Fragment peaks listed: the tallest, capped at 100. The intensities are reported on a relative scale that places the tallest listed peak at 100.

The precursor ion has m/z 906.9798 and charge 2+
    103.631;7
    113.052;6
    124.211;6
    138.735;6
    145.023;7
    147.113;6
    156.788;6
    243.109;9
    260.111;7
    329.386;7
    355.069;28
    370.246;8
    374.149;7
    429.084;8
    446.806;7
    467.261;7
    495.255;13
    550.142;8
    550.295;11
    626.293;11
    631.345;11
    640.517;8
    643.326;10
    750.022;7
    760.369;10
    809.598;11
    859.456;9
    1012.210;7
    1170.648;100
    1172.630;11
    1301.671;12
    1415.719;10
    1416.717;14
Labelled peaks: 147.113 = y1 | 243.109 = internal NQ | 374.149 = internal GANM | 495.255 = b6-NH3 | 626.293 = b7-NH3 | 631.345 = y5 | 643.326 = b7 | 760.369 = y6 | 859.456 = y7 | 1170.648 = y10 | 1301.671 = y11 | 1415.719 = y12 | 1416.717 = y12 13C
Best candidate: LGVGANMPTLVENQELK
Assignment confidence: 90%
Precursor error: -0.0 ppm; Matched intensity: 56%; Protein: L-cystine uptake protein TcyP (CD630_25410, Q182M8); Protein positions: 148-164; Residues the ladder does not order: L1-A5, P8-L10, N13-L16

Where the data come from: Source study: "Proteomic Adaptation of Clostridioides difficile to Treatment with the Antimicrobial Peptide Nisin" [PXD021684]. The material is from Clostridioides difficile 630. Enzyme used for proteolysis: trypsin. Fragmentation technique: HCD.